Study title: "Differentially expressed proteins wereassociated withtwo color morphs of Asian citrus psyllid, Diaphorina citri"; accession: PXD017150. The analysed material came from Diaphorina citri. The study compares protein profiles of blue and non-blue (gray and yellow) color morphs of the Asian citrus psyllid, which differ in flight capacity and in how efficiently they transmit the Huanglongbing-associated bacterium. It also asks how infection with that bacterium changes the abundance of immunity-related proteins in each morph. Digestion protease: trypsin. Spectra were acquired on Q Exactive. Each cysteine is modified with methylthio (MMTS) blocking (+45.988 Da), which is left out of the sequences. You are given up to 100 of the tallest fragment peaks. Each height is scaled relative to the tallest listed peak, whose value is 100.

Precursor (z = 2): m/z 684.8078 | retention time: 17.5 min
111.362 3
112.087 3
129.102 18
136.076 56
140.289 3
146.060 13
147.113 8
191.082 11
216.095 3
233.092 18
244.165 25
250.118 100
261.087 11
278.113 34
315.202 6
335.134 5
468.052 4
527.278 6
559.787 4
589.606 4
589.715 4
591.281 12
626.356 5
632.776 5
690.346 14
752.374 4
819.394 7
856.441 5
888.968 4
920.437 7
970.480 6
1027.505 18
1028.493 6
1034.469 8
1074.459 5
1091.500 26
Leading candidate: NYGNTEVEM(ox)APK, firm, 99%
Mods: oxidation on M9
Elemental formula: C57H89N15O22S
Monoisotopic mass: 1367.6027 Da
Explained intensity: 79%
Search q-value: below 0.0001
Measured neutral mass: 1367.601 Da
What each peak is: y1 (147.113) | y2 (244.165) | y3 (315.202) | y5 (591.281) | y6 (690.346) | y7 (819.394) | y8 (920.437) | y9 (1034.469) | y10 (1091.500) | b2 (278.113) | b3 (335.134) | y1-H2O (129.102) | y5-CH4SO (527.278) | y8-CH4SO (856.441) | y9-CH4SO (970.480) | y10-CH4SO (1027.505) | b2-NH3 (261.087) | a2 (250.118) | immonium Y (136.076)